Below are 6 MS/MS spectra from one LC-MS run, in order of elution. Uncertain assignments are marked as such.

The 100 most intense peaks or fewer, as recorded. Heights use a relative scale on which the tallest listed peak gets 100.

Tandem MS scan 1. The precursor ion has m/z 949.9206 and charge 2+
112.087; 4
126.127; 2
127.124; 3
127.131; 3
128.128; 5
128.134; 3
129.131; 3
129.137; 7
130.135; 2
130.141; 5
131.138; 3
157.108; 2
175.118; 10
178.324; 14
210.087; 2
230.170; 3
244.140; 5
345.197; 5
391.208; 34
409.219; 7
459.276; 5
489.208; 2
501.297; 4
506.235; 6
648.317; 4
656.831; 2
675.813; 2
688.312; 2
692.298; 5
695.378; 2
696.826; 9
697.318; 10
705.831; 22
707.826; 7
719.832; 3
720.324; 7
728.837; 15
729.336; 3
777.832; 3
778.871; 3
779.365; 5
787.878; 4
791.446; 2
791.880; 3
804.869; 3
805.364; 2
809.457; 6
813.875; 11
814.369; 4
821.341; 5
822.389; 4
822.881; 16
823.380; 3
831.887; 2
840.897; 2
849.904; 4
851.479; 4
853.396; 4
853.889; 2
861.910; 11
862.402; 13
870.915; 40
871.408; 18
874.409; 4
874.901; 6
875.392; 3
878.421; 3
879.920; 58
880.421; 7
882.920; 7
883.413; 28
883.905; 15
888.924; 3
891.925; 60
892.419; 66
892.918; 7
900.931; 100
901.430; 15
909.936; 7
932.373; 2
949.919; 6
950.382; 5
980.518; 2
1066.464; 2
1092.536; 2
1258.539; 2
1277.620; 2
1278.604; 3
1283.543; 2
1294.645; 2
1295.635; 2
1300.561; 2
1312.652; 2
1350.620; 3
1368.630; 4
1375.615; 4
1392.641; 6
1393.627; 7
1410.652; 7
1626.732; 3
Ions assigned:
  175.118 y1 +R
  777.832 y12++
  345.197 b1 +[+229.1629]-D
  501.297 b2 +R
  695.378 b4 +GH
  851.479 b5 +R
  980.518 b6 +E
  1295.635 b9 +EGE
  648.317 b9++
  1410.652 b10 +D
  705.831 b10++
  779.365 b11++ +F
  157.108 y1-H2O
  244.140 y2-H3PO4
  391.208 y3-H3PO4
  506.235 y4-H3PO4
  692.298 y6-H3PO4
  821.341 y7-H3PO4
  1300.561 y11-H3PO4
  728.837 y12-H3PO4++
  1092.536 b7-NH3
  1277.620 b9-H2O
  1278.604 b9-NH3
  1392.641 b10-H2O
  1393.627 b10-NH3
  696.826 b10-H2O++
  697.318 b10-NH3++
  1626.732 b12-H3PO4
  813.875 b12-H3PO4++
  900.931 precursor-H3PO4++
  949.919 precursor++
  112.087 imm R-NH3
  230.170 cleaved tag
  126.127 reporter
  127.124 reporter
  127.131 reporter
  128.128 reporter
  128.134 reporter
  129.131 reporter
  129.137 reporter
  130.135 reporter
  130.141 reporter
  131.138 reporter
  729.336 y12-H3PO4++ isotope
  901.430 precursor-H3PO4++ isotope
Proposed peptide: [+229.1629]-DRGHREEGEDFS[+79.9663]R
Match probability: 99%
Error: -0.2 ppm; Source protein: Histidine rich calcium binding protein (Hrc, G5E8J6); Protein positions: 70-82; Observed mass: 1897.827 Da; Stretches of unproven order: G3-H4, E7-E9

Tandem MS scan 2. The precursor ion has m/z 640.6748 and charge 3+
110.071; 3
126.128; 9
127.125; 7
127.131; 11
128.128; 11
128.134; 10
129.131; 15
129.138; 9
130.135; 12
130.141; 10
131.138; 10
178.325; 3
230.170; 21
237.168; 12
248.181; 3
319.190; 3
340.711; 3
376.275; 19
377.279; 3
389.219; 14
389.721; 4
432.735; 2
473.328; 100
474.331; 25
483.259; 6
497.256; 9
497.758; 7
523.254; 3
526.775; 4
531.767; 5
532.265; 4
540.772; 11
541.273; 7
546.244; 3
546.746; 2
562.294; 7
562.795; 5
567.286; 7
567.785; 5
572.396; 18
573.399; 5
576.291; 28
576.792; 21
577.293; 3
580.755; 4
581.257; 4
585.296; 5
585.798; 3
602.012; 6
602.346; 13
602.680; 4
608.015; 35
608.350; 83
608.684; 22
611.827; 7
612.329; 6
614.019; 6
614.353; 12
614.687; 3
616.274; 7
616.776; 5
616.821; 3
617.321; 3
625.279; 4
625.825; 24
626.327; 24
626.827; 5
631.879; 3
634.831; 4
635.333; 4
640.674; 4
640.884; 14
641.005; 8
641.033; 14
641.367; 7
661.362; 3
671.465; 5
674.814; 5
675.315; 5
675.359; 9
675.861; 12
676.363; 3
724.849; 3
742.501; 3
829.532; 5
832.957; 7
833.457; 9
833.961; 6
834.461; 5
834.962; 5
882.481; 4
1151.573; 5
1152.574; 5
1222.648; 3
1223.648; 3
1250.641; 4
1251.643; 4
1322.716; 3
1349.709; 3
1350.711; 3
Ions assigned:
  376.275 y1 +K[+229.1629]
  473.328 y2 +P
  237.168 y2++
  572.396 y3 +V
  671.465 y4 +V
  742.501 y5 +A
  829.532 y6 +S
  319.190 b3++ +[+229.1629]-HRN
  546.244 b7++
  625.279 b9++ +SA
  674.814 b10++ +V
  389.219 b5-H3PO4++
  432.735 b6-H3PO4++
  497.256 b7-H3PO4++
  540.772 b8-H3PO4++
  580.755 b8-H2O++
  1151.573 b9-H3PO4
  576.291 b9-H3PO4++
  616.274 b9-H2O++
  1250.641 b10-H3PO4
  625.825 b10-H3PO4++
  1349.709 b11-H3PO4
  675.359 b11-H3PO4++
  608.015 precursor-H3PO4+++
  640.674 precursor+++
  110.071 imm H
  230.170 cleaved tag
  126.128 reporter
  127.125 reporter
  127.131 reporter
  128.128 reporter
  128.134 reporter
  129.131 reporter
  129.138 reporter
  130.135 reporter
  130.141 reporter
  131.138 reporter
  377.279 y1 isotope
  389.721 b5-H3PO4++ isotope
  474.331 y2 isotope
  497.758 b7-H3PO4++ isotope
  541.273 b8-H3PO4++ isotope
  546.746 b7++ isotope
  573.399 y3 isotope
  576.792 b9-H3PO4++ isotope
  577.293 b9-H3PO4++ 2nd isotope
  581.257 b8-H2O++ isotope
  616.776 b9-H2O++ isotope
  626.327 b10-H3PO4++ isotope
  626.827 b10-H3PO4++ 2nd isotope
  641.005 precursor+++ isotope
  675.315 b10++ isotope
  675.861 b11-H3PO4++ isotope
  676.363 b11-H3PO4++ 2nd isotope
  1152.574 b9-H3PO4 isotope
  1251.643 b10-H3PO4 isotope
  1350.711 b11-H3PO4 isotope
Proposed peptide: [+229.1629]-HRNAS[+79.9663]SESAVVPK[+229.1629]
Match probability: 80%
Other candidates: [+229.1629]-HRNASS[+79.9663]ESAVVPK[+229.1629] [20%]
The peaks do not settle the modification site.
Source protein: Vacuolar protein sorting 13D (Vps13d, B1ART2); Protein positions: 2431-2443; Observed mass: 1919.003 Da

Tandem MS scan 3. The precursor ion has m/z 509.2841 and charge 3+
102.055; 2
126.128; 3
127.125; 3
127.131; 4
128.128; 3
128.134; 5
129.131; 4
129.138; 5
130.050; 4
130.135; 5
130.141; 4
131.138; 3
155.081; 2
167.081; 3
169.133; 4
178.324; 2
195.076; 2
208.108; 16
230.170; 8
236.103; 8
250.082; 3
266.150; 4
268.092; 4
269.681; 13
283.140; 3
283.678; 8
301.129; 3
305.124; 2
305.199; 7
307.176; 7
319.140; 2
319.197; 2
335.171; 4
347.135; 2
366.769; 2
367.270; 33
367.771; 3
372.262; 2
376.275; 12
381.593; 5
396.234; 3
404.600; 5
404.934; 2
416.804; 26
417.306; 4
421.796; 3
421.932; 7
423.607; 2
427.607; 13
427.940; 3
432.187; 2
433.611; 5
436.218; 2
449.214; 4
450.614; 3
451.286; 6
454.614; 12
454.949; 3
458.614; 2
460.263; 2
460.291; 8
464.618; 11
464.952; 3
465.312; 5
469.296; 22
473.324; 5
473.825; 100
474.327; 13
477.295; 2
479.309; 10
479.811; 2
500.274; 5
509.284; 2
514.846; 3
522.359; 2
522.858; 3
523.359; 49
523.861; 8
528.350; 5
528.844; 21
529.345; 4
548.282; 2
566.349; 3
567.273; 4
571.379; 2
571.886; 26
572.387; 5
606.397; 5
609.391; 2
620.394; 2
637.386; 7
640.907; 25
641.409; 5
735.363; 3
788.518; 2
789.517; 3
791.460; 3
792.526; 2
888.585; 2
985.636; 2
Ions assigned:
  376.275 y1 +K[+229.1629]
  367.270 y2++ +K[+229.1629]
  416.804 y3++ +V
  473.825 y4++ +N
  523.359 y5++ +V
  571.886 y6++ +P
  381.593 y6+++
  465.312 y4-NH3++
  514.846 y5-NH3++
  606.397 y7-H3PO4++
  567.273 b8-NH3++
  102.055 a1
  509.284 precursor+++
  571.379 internal NVK[+229.1629]
  230.170 cleaved tag
  126.128 reporter
  127.125 reporter
  127.131 reporter
  128.128 reporter
  128.134 reporter
  129.131 reporter
  129.138 reporter
  130.135 reporter
  130.141 reporter
  131.138 reporter
  367.771 y2++ isotope
  417.306 y3++ isotope
  474.327 y4++ isotope
  523.861 y5++ isotope
  572.387 y6++ isotope
Proposed peptide: [+42.0106]-SSS[+79.9663]PVNVK[+229.1629]K[+229.1629]
Match probability: 98%
Error: -0.9 ppm; Source protein: Heterogeneous nuclear ribonucleoprotein U (Hnrnpu, Q8VEK3); Protein positions: 2-10; Observed mass: 1524.830 Da; Stretches of unproven order: S1-S3

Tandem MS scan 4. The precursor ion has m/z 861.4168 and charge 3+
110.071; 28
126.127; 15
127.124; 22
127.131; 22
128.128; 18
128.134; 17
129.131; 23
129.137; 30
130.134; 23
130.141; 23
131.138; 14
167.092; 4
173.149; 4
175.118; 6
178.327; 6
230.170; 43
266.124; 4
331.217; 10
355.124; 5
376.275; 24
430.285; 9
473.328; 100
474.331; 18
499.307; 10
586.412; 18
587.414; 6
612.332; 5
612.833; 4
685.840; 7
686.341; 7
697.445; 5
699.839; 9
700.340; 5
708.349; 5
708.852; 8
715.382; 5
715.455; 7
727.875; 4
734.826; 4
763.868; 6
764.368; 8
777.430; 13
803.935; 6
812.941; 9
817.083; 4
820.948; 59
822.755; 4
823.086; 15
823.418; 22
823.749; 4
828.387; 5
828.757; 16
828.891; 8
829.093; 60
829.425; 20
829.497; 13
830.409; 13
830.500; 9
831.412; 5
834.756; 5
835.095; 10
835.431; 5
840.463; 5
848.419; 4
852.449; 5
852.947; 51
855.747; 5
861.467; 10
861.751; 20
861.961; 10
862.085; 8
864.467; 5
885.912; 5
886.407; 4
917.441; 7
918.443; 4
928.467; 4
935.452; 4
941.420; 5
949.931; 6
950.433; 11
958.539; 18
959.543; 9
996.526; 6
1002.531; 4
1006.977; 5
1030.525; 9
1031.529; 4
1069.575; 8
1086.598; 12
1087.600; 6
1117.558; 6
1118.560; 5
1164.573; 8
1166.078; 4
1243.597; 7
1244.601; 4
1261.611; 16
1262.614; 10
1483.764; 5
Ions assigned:
  376.275 y1 +K[+229.1629]
  473.328 y2 +P
  586.412 y3 +L
  715.455 y4 +E
  829.497 y5 +N
  958.539 y6 +E
  1086.598 y7 +Q
  612.332 y8++ +H
  727.875 y11++ +SSG
  331.217 b1 +[+229.1629]-T
  430.285 b2 +V
  697.445 y4-H2O
  1069.575 y7-NH3
  499.307 b3-H3PO4
  715.382 b5-H3PO4
  830.409 b6-H3PO4
  917.441 b7-H3PO4
  1030.525 b8-H3PO4
  1117.558 b9-H3PO4
  1261.611 b11-H3PO4
  699.839 b12-H3PO4++
  763.868 b13-H3PO4++
  828.387 b14-H3PO4++
  949.931 b16-H3PO4++
  828.757 precursor-H3PO4+++
  855.747 precursor-NH3+++
  266.124 internal HQ
  110.071 imm H
  230.170 cleaved tag
  126.127 reporter
  127.124 reporter
  127.131 reporter
  128.128 reporter
  128.134 reporter
  129.131 reporter
  129.137 reporter
  130.134 reporter
  130.141 reporter
  131.138 reporter
  474.331 y2 isotope
  587.414 y3 isotope
  612.833 y8++ isotope
  700.340 b12-H3PO4++ isotope
  764.368 b13-H3PO4++ isotope
  828.891 b14-H3PO4++ isotope
  830.500 y5 isotope
  831.412 b6-H3PO4 isotope
  918.443 b7-H3PO4 isotope
  950.433 b16-H3PO4++ isotope
  959.543 y6 isotope
  1031.529 b8-H3PO4 isotope
  1087.600 y7 isotope
  1118.560 b9-H3PO4 isotope
  1262.614 b11-H3PO4 isotope
Proposed peptide: [+229.1629]-TVS[+79.9663]SEDSLSSGHQENELPK[+229.1629]
Match probability: 60%
Other candidates: [+229.1629]-TVSS[+79.9663]EDSLSSGHQENELPK[+229.1629] [15%]; [+229.1629]-TVSSEDS[+79.9663]LSSGHQENELPK[+229.1629] [15%]
The peaks do not settle the modification site.
Source protein: Cardiac-enriched FHL2-interacting protein (CEFIP, D3Z1D3); Protein positions: 874-892; Observed mass: 2581.229 Da

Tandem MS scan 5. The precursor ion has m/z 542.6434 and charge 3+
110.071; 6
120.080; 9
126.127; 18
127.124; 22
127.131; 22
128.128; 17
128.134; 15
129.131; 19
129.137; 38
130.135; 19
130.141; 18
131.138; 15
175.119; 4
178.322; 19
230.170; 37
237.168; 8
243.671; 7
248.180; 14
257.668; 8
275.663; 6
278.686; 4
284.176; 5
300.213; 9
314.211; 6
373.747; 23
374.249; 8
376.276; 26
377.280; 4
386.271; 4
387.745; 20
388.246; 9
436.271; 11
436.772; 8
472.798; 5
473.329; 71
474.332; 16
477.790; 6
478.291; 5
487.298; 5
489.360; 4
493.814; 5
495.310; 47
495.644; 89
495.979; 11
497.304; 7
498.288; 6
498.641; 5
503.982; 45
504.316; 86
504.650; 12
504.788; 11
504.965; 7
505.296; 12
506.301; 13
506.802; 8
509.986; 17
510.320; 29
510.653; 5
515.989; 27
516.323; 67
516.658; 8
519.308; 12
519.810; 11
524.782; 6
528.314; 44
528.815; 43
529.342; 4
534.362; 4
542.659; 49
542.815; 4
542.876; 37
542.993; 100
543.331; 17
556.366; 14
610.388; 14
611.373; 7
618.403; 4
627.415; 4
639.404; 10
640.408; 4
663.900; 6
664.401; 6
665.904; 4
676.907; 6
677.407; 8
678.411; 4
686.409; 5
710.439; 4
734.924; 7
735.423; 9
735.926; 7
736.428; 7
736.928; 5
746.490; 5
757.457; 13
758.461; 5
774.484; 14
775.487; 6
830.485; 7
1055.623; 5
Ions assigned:
  376.276 y1 +K[+229.1629]
  473.329 y2 +P
  237.168 y2++
  386.271 b1 +[+229.1629]-R
  257.668 b2++ +Q
  627.415 b3 +I
  314.211 b3++
  774.484 b4 +F
  387.745 b4++
  436.271 b5++ +P
  556.366 y3-H3PO4
  278.686 y3-H3PO4++
  497.304 b2-NH3
  610.388 b3-NH3
  757.457 b4-NH3
  477.790 b6-H2O++
  1055.623 b7-H3PO4
  528.314 b7-H3PO4++
  746.490 a4
  509.986 precursor-H3PO4+++
  120.080 imm F
  230.170 cleaved tag
  126.127 reporter
  127.124 reporter
  127.131 reporter
  128.128 reporter
  128.134 reporter
  129.131 reporter
  129.137 reporter
  130.135 reporter
  130.141 reporter
  131.138 reporter
  377.280 y1 isotope
  388.246 b4++ isotope
  436.772 b5++ isotope
  474.332 y2 isotope
  478.291 b6-H2O++ isotope
  510.320 precursor-H3PO4+++ isotope
  510.653 precursor-H3PO4+++ 2nd isotope
  528.815 b7-H3PO4++ isotope
  758.461 b4-NH3 isotope
  775.487 b4 isotope
Proposed peptide: [+229.1629]-RQIFPTT[+79.9663]PK[+229.1629]
Match probability: 85%
Other candidates: [+229.1629]-RQIFPT[+79.9663]TPK[+229.1629] [15%]
The peaks do not settle the modification site.
Error: -1.5 ppm; Source protein: Cardiomyopathy-associated protein 5 (Cmya5, Q70KF4); Protein positions: 2846-2854; Observed mass: 1624.908 Da; Stretches of unproven order: T6-T7

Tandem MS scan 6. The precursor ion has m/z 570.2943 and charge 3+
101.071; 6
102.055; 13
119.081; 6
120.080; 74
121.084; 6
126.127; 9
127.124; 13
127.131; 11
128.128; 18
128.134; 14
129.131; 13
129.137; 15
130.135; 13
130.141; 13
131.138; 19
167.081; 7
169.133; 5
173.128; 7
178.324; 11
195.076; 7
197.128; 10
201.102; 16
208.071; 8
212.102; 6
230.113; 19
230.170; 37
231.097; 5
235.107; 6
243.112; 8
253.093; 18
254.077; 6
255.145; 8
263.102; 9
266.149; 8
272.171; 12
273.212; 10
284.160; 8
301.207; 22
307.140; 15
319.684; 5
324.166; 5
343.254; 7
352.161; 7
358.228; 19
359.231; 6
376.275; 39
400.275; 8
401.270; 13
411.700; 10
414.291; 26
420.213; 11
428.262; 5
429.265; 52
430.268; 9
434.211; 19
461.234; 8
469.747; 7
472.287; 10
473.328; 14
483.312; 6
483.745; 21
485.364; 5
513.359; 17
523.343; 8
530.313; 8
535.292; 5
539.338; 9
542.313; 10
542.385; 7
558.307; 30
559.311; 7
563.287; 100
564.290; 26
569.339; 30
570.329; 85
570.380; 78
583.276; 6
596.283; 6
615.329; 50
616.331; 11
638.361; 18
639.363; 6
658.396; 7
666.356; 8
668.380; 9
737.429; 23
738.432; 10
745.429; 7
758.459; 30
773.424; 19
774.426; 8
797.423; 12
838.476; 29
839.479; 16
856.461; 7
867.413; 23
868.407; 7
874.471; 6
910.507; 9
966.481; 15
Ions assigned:
  272.171 y2 +PR
  472.287 y4 +SL
  301.207 b1 +[+229.1629]-A
  414.291 b2 +L
  563.287 b3 +C[+45.9877]
  773.424 b5 +PL
  874.471 b6 +T
  255.145 y2-NH3
  638.361 y6-H3PO4
  319.684 y6-H3PO4++
  737.429 y7-H3PO4
  838.476 y8-H3PO4
  856.461 b6-H2O
  273.212 a1
  535.292 a3
  745.429 a5
  230.170 cleaved tag
  126.127 reporter
  127.124 reporter
  127.131 reporter
  128.128 reporter
  128.134 reporter
  129.131 reporter
  129.137 reporter
  130.135 reporter
  130.141 reporter
  131.138 reporter
  564.290 b3 isotope
  639.363 y6-H3PO4 isotope
  738.432 y7-H3PO4 isotope
  774.426 b5 isotope
  839.479 y8-H3PO4 isotope
Proposed peptide: [+229.1629]-ALC[+45.9877]PLTVS[+79.9663]PSLPR
Match probability: 95%
Error: -2.6 ppm; Source protein: Immunoglobulin superfamily DCC subclass member 4 (Igdcc4, Q9EQS9); Protein positions: 1231-1243; Observed mass: 1707.861 Da; Stretches of unproven order: P4-L5, V7-P9, S10-L11, P12-R13

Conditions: Derived from Mus musculus. The study asks how the natural compound Corylin delays aging in mice, using proteome, phosphoproteome and lysine acetylome profiling of quadriceps, kidney and liver from male and female mice. Young, aged, and aged Corylin-treated mice are compared, with samples multiplexed by TMT 10-plex labeling alongside a pooled reference channel. These runs are the phosphoproteome part. Recorded for this sample: strain: C57BL/6J; material: quadriceps muscle; extract: TiO2 phosphopeptide enrichment (acetyl-lysine flow-through); sex: female; mixed groups: young, aged, aged + Corylin, pooled reference. The protein sample was treated with trypsin for digestion. Instrument: Orbitrap Fusion Lumos.